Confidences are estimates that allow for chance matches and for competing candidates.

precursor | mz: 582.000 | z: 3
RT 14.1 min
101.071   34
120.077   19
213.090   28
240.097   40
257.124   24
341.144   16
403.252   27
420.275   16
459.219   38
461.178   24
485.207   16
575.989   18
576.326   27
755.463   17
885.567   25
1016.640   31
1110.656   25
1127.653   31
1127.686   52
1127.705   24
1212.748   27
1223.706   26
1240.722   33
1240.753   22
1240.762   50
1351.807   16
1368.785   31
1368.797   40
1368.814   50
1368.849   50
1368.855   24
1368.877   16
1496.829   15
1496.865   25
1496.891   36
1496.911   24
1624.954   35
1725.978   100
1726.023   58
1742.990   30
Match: RVFKLLQNQIQQQT (confidence 0.95)
Modified residues: none | Explained intensity: 31% | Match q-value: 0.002 | Protein match: Leucyl-cystinyl aminopeptidase (LNPEP, Q9UIQ6) | Observed mass: 1742.978 Da | Stretches of unproven order: R1-F3, K4-Q7, N8-Q9
Ion assignments:
m/z 1368.814: b11+
m/z 1624.954: b13+
m/z 101.071: imm(Q)
m/z 1127.653: b9+
m/z 403.252: b3+
m/z 576.326: p-NH3+++
m/z 1223.706: b10-NH3+
m/z 1496.865: b12+
m/z 1110.656: b9-NH3+
m/z 885.567: b7+
m/z 1240.753: b10+
m/z 120.077: b2-NH3++
m/z 575.989: p-H2O+++
m/z 1351.807: b11-NH3+

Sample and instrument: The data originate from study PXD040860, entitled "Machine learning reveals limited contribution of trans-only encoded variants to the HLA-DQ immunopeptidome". The sample under study is from Homo sapiens. Sample conditions: run type: fraction series; strain: IHW09090; material: HLA-homozygous B lymphoblastoid cells; medium: RPMI with 15% fetal bovine serum and sodium pyruvate; extract: HLA-DQ-bound peptides (SPVL3 antibody affinity eluate); fraction: RP-HPLC fraction 21. The samples were not digested with a protease. Acquired on TripleTOF 5600.